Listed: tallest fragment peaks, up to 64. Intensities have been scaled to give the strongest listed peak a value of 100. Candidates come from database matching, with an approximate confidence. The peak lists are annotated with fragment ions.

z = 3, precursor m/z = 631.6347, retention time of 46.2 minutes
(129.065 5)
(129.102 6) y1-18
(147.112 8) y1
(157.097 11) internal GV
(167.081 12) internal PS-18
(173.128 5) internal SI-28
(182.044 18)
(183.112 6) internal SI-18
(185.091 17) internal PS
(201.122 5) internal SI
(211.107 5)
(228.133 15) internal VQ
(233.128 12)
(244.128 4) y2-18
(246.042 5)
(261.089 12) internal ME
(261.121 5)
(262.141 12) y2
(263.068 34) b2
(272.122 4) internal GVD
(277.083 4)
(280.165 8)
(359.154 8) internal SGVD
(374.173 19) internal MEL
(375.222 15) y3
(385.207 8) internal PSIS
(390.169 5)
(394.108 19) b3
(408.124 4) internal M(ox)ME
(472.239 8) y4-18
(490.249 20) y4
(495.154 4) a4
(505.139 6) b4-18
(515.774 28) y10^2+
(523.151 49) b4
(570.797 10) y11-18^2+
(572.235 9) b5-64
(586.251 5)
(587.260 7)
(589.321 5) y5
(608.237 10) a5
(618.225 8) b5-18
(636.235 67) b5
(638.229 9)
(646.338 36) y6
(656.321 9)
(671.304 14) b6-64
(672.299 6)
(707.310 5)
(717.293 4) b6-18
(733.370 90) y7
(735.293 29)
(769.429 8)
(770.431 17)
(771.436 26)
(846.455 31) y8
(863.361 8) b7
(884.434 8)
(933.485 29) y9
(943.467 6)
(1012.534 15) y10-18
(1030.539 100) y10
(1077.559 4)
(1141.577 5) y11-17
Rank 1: DM(ox)MELVQPSISGVDLDK, probability 98%
Mods: oxidation on M2
Formula: C79H133N19O30S2
Theoretical neutral mass: 1891.8907 Da
Precursor mass error: -4.5 ppm
Bonds covered: 14 of 16
From protein: Secretagogin (SCGN, O76038)
Protein positions: 228-244
Observed mass: 1891.882 Da
Order not fixed by the main ion series: D1-M2, V6-Q7

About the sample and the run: Material from Homo sapiens was analysed. The peptides result from digestion with trypsin. Note that fragmentation was by HCD.